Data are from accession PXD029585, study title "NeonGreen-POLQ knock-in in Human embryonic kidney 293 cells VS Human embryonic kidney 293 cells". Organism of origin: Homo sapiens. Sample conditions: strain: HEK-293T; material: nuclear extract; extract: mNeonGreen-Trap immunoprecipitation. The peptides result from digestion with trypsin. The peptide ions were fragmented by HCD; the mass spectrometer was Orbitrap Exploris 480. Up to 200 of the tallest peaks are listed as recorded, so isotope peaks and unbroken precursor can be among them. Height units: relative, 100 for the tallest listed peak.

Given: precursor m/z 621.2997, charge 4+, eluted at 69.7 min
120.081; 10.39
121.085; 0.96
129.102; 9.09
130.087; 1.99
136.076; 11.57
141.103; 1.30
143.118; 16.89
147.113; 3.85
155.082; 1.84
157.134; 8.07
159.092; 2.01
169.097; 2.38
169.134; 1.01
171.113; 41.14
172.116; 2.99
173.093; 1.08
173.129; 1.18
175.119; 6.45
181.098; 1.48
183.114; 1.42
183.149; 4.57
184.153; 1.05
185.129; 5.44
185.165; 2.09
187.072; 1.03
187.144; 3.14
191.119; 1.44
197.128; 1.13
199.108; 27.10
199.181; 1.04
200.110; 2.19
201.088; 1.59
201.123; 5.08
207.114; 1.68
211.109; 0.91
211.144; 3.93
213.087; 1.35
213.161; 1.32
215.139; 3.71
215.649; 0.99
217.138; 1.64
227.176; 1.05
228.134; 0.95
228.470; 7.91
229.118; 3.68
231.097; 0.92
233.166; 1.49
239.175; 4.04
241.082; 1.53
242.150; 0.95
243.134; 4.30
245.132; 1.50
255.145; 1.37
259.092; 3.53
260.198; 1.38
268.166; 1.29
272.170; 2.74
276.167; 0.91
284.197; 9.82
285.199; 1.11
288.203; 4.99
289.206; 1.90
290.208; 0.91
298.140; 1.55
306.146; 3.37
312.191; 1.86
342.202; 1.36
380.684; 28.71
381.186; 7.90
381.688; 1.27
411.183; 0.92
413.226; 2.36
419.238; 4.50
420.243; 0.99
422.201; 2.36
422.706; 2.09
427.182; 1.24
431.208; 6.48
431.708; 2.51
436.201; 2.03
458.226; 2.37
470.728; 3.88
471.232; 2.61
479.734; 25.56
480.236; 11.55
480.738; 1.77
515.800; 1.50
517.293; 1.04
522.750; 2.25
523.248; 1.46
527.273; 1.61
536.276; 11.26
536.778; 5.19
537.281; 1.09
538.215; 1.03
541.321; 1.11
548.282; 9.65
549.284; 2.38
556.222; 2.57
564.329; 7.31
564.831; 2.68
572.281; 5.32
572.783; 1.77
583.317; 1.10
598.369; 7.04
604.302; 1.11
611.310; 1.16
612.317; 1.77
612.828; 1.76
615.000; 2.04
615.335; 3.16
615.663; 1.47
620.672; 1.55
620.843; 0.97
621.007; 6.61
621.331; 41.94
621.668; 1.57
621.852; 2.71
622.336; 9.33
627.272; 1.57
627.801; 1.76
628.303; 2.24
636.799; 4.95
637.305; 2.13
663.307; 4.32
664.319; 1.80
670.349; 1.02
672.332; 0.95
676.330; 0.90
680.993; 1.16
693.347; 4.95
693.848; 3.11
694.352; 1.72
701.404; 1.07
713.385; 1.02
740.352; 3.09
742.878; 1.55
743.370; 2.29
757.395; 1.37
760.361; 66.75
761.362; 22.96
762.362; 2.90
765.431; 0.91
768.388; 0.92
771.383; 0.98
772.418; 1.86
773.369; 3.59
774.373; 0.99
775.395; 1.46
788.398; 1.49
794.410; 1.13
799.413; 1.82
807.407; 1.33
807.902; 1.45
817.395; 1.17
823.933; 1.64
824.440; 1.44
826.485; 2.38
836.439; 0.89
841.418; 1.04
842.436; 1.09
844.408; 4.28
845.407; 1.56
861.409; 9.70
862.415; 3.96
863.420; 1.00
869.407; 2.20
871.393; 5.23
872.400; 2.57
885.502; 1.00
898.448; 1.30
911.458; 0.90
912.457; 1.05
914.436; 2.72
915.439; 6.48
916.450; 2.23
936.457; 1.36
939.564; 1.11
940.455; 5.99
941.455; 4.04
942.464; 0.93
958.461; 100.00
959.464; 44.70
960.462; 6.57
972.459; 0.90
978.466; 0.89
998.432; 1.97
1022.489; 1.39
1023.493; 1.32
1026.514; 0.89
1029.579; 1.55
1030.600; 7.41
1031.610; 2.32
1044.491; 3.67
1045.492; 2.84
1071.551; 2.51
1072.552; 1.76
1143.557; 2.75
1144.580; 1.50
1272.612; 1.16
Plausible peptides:
1. ALEEPAEEEVLEVEAACEKHTR (confidence 0.90)
Molecular formula: C104H168N28O40S
Monoisotopic mass: 2481.1693 Da
Error: +0.1 ppm
Intensity explained: 11%
Bonds covered: 16 of 21
Observed mass: 2481.170 Da
Stretches of unproven order: A1-L2, E3-A6, C17-E18
Interpreted peaks:
mz,ion
175.119,y1
276.167,y2
413.226,y3
207.114,y3++
541.321,y4
773.369,y6
844.408,y7
915.439,y8
458.226,y8++
1044.491,y9
522.750,y9++
1143.557,y10
572.281,y10++
1272.612,y11
636.799,y11++
693.347,y12++
742.878,y13++
807.407,y14++
936.457,y16++
185.129,b2
611.310,b6
740.352,b7
998.432,b9
627.801,y11-H2O++
157.134,a2
523.248,y9++ 13C
572.783,y10++ 13C
628.303,y11-H2O++ 13C
637.305,y11++ 13C
693.848,y12++ 13C
694.352,y12++ 13C2
774.373,y6 13C
807.902,y14++ 13C
845.407,y7 13C
916.450,y8 13C
1045.492,y9 13C
Likely also present: GLLPTPDEFPR [z=2] - b2 171.113, y2 272.170, b3 284.197, y3 419.238, y4 548.282, y5 663.307, y6 760.361, y7 861.409, y8 958.461, y9 1071.551